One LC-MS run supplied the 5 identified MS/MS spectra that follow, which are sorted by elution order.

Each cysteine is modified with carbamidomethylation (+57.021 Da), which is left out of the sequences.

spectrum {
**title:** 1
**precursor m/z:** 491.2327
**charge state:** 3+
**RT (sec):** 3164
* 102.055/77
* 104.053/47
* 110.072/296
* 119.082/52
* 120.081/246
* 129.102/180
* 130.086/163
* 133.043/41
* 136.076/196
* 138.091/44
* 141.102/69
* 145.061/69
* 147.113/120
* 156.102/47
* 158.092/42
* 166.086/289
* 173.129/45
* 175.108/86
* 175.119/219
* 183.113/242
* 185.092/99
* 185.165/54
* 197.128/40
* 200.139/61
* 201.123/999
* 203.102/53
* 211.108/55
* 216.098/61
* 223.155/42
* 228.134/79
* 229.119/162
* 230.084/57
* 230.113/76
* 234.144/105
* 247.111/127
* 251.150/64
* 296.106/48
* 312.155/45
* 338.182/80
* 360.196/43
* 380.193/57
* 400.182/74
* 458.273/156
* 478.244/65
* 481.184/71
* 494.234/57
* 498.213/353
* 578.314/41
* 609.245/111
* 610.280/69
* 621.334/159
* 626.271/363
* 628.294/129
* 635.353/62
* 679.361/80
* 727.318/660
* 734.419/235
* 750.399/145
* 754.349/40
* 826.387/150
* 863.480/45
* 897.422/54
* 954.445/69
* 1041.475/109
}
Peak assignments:
* 175.119 = y(1)
* 338.182 = y(2)
* 498.213 = y(3)
* 626.271 = y(4)
* 727.318 = y(5)
* 826.387 = y(6)
* 897.422 = y(7)
* 954.445 = y(8)
* 1041.475 = y(9)
* 229.119 = b(2)
* 158.092 = y(1)-NH3
* 481.184 = y(3)-NH3
* 609.245 = y(4)-NH3
* 211.108 = b(2)-H2O
* 312.155 = b(3)-H2O
* 628.294 = b(7)-H2O
* 201.123 = a(2)
* 145.061 = int(SG)
* 175.108 = int(TT-CO)
* 185.092 = int(TT-H2O)
* 203.102 = int(TT)
* 216.098 = int(SGA)
* 230.113 = int(TQ)
* 133.043 = immonium C(cam)
* 136.076 = immonium Y
Sequence: DLTTSGAVTQCYR
ID confidence: 99%
Backbone bonds with an ion: 10 of 12
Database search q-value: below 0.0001
Probably co-isolated: LNLEHIATSSAVSK (3+), giving y(1) 147.113, b(2) 228.134, y(2) 234.144, y(6) 578.314, y(7) 679.361, y(8) 750.399, y(9) 863.480

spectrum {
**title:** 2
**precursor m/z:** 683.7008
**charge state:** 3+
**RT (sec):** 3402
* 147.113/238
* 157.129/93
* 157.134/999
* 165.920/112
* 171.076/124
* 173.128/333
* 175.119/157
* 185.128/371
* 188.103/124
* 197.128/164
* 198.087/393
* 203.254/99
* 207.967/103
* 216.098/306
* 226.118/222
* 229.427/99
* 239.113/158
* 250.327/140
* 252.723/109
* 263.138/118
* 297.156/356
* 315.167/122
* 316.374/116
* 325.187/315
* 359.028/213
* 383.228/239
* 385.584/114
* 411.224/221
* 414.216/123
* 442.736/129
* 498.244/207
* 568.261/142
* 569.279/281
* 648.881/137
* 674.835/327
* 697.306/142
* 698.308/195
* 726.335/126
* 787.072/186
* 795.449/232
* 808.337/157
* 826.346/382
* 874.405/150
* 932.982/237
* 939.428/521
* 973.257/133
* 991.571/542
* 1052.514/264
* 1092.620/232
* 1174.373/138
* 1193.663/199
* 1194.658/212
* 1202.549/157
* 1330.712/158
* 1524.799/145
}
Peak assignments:
* 175.119 = y(1)
* 498.244 = y(4)
* 569.279 = y(5)
* 795.449 = y(7)
* 991.571 = y(9)
* 1092.620 = y(10)
* 1193.663 = y(11)
* 1330.712 = y(12)
* 932.982 = y(17)++
* 185.128 = b(2)
* 325.187 = b(4)-H2O
* 157.134 = a(2)
* 1194.658 = y(11) isotope
Sequence: AITGFQTHTTPVLLAHGER
ID confidence: 99%
Backbone bonds with an ion: 9 of 18
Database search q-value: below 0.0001

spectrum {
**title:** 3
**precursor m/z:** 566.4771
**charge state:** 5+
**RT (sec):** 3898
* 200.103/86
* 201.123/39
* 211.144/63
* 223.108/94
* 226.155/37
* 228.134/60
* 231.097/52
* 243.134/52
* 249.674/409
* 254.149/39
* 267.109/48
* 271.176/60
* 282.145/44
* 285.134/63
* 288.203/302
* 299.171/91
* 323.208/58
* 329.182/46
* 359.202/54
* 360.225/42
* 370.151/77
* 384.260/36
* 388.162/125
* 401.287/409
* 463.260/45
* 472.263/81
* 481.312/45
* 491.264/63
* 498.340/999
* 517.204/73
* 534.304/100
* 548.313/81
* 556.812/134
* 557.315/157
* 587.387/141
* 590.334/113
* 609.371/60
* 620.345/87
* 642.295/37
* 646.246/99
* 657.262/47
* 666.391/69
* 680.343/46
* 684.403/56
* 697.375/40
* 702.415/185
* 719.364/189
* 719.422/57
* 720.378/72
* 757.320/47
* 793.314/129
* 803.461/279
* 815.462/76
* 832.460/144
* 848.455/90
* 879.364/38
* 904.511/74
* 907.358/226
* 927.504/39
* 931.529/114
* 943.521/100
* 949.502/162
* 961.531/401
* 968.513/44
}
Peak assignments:
* 288.203 = y(2)
* 401.287 = y(3)
* 498.340 = y(4)
* 249.674 = y(4)++
* 684.403 = y(6)
* 388.162 = b(3)
* 517.204 = b(4)
* 646.246 = b(5)
* 793.314 = b(6)
* 907.358 = b(7)
* 271.176 = y(2)-NH3
* 384.260 = y(3)-NH3
* 481.312 = y(4)-NH3
* 609.371 = y(5)-H2O
* 666.391 = y(6)-H2O
* 370.151 = b(3)-H2O
* 223.108 = a(2)
* 879.364 = a(7)
* 201.123 = int(VT)
* 211.144 = int(PL)
* 226.155 = int(PK)
* 267.109 = int(HE)
* 323.208 = int(PPK)
* 680.343 = int(PPKEPM)
Sequence: SYHEEFNPPKEPMKDDVTGEPLIR
ID confidence: 90%
Backbone bonds with an ion: 9 of 23
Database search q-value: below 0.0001
Probably co-isolated: GLGTTDSVLIR (2+), giving b(3) 228.134, b(4) 329.182, y(5) 587.387, y(6) 702.415, y(7) 803.461, y(8) 904.511, y(9) 961.531

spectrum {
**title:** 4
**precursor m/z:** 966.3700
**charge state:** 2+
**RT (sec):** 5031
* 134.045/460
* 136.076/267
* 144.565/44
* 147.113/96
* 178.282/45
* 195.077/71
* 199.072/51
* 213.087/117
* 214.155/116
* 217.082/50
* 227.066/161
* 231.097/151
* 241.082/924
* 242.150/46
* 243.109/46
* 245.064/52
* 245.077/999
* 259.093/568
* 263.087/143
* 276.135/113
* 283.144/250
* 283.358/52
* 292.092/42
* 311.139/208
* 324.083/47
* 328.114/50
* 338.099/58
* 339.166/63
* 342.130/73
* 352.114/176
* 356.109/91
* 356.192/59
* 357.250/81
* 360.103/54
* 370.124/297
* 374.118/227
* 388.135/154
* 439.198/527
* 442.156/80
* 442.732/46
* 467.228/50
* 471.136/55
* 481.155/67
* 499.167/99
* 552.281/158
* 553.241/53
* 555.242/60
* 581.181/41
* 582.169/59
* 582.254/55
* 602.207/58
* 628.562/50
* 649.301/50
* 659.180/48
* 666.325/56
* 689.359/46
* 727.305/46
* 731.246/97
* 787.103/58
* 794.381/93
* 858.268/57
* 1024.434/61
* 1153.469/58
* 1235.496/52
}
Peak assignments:
* 134.045 = y(1)
* 263.087 = y(2)
* 311.139 = b(2)
* 439.198 = b(3)
* 552.281 = b(4)
* 666.325 = b(5)
* 794.381 = b(6)
* 1024.434 = b(8)
* 1153.469 = b(9)
* 245.077 = y(2)-H2O
* 374.118 = y(3)-H2O
* 649.301 = b(5)-NH3
* 283.144 = a(2)
* 214.155 = int(QI-CO)
* 231.097 = int(EE-CO)
* 241.082 = int(EE-H2O)
* 242.150 = int(QI)
* 243.109 = int(NQ)
* 259.093 = int(EE)
* 276.135 = int(FQ)
* 356.192 = int(QIN)
* 360.103 = int(DDE)
* 370.124 = int(EEE-H2O)
* 388.135 = int(EEE)
* 136.076 = immonium Y
Sequence: YFQINQDDEEEEEED
ID confidence: 98%
Backbone bonds with an ion: 9 of 14
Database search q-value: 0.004

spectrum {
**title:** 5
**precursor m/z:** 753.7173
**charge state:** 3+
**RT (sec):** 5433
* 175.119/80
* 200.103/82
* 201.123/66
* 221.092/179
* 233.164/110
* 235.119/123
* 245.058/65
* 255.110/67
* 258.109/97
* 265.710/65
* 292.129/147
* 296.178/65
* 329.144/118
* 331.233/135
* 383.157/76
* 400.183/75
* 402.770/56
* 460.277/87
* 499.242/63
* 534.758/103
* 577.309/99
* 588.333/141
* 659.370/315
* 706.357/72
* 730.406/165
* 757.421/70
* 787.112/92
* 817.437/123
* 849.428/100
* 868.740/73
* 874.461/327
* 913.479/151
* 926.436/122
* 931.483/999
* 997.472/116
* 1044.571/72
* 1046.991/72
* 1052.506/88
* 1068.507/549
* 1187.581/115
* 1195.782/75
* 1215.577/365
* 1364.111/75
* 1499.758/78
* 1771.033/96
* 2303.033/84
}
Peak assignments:
* 331.233 = y(3)
* 460.277 = y(4)
* 588.333 = y(5)
* 659.370 = y(6)
* 730.406 = y(7)
* 817.437 = y(8)
* 874.461 = y(9)
* 931.483 = y(10)
* 1044.571 = y(11)
* 221.092 = b(2)
* 292.129 = b(3)
* 926.436 = b(9)
* 997.472 = b(10)
* 499.242 = b(10)++
* 1068.507 = b(11)
* 534.758 = b(11)++
* 1215.577 = b(12)
* 913.479 = y(10)-H2O
* 1187.581 = a(12)
* 200.103 = int(AQ)
* 201.123 = int(TV)
* 235.119 = int(PH)
* 258.109 = int(QE)
* 329.144 = int(AQE)
* 400.183 = int(AAQE)
* 577.309 = int(PHTVAA)
Sequence: YGAAEPHTVAAFLGGSAAQEAIK
ID confidence: 99%
Backbone bonds with an ion: 14 of 22
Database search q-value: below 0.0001

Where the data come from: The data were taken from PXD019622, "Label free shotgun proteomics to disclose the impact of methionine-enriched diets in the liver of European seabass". The specimen is from Dicentrarchus labrax. European seabass juveniles were fed plant-based diets with four dietary methionine levels (0.77%, 1%, 1.36% and 1.66% w/w; 1% is the reference diet) for 85 days in triplicate tanks. Liver proteomes of three fish per tank (nine per diet) were compared by label-free shotgun proteomics to assess the hepatic response to methionine supplementation. Proteins were digested with trypsin. The instrument was Q Exactive.